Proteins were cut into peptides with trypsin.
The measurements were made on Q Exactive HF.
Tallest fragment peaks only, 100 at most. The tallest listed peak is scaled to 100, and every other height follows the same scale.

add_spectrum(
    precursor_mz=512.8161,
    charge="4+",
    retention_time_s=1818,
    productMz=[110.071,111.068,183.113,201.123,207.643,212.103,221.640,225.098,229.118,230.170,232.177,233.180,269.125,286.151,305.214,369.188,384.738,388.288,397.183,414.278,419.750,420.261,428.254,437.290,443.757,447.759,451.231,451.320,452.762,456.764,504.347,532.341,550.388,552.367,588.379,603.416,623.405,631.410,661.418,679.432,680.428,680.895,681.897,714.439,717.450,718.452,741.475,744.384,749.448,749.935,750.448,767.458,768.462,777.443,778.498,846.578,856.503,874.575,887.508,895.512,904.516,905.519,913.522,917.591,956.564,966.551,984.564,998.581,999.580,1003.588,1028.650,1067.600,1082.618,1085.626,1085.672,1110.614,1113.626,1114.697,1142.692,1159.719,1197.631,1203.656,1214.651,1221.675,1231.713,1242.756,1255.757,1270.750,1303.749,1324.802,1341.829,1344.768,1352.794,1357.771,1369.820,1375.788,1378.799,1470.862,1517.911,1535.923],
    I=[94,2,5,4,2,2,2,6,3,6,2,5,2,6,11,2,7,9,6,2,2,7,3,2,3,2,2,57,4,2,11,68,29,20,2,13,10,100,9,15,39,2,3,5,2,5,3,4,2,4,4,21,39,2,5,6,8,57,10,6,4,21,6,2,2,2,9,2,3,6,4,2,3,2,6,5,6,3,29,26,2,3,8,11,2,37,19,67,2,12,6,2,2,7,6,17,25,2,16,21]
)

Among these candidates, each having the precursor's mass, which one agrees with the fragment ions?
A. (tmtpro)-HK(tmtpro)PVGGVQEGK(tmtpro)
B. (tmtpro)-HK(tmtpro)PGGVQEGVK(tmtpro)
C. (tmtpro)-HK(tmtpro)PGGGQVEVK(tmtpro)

It's C: (tmtpro)-HK(tmtpro)PGGGQVEVK(tmtpro).

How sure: very high
Annotated peaks: 451.320 is y1; 550.388 is y2; 679.432 is y3; 778.498 is y4; 221.640 is b1^2; 874.575 is b2; 1028.650 is b4; 1085.672 is b5; 1142.692 is b6; 1270.750 is b7; 1369.820 is b8; 749.935 is b9^2; 661.418 is y3-H2O; 1352.794 is b8-NH3; 414.278 is a1; 846.578 is a2; 1114.697 is a6; 1242.756 is a7; 1341.829 is a8; 212.103 is internal PGG; 269.125 is internal PGGG; 397.183 is internal PGGGQ; 110.071 is Imm-H; 305.214 is intact tag